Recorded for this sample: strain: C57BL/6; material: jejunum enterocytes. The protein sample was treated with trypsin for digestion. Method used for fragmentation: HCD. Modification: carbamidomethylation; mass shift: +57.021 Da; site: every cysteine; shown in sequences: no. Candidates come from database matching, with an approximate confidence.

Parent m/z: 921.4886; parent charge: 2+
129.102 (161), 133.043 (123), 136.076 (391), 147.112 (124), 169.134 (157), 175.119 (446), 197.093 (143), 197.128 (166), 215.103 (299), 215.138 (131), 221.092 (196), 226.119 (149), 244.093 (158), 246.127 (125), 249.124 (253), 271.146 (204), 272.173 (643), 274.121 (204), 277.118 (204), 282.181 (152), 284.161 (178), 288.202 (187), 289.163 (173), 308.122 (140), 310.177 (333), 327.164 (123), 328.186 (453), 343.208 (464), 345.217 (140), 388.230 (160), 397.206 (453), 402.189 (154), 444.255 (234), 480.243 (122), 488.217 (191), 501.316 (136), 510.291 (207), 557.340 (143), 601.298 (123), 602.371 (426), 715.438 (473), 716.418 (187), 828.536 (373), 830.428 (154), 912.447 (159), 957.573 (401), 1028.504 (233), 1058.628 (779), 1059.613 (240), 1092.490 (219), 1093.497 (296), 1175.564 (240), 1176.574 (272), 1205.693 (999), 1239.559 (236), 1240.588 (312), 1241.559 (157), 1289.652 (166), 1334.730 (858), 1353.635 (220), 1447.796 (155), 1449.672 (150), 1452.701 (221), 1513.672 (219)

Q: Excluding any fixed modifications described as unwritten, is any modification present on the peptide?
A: No, none to report.

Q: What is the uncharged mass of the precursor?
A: 1840.963 Da, where the mass equals 2 times (m/z − 1.00728).

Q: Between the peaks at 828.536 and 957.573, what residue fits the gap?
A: A gap of 129.037 fits glutamate (E), residue mass 129.043.

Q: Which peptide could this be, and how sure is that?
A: {"YGSSLEFTELLTLVNR": "99%"}

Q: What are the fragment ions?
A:
- 175.119: y1+
- 289.163: y2+
- 388.230: y3+
- 501.316: y4+
- 602.371: y5+
- 715.438: y6+
- 828.536: y7+
- 957.573: y8+
- 1058.628: y9+
- 1205.693: y10+
- 1334.730: y11+
- 1447.796: y12+
- 221.092: b2+
- 308.122: b3+
- 1240.588: b11+
- 136.076: immonium Y

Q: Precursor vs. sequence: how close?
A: The deviation from the calculated m/z of 921.4858 is +3.0 ppm.

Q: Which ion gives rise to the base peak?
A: What appears at m/z 1205.693 is y10+, namely the last 10 residues (FTELLTLVNR), charge 1+.

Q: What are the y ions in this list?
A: y1, y2, y3, y4, y5, y6, y7, y8, y9, y10, y11 and y12.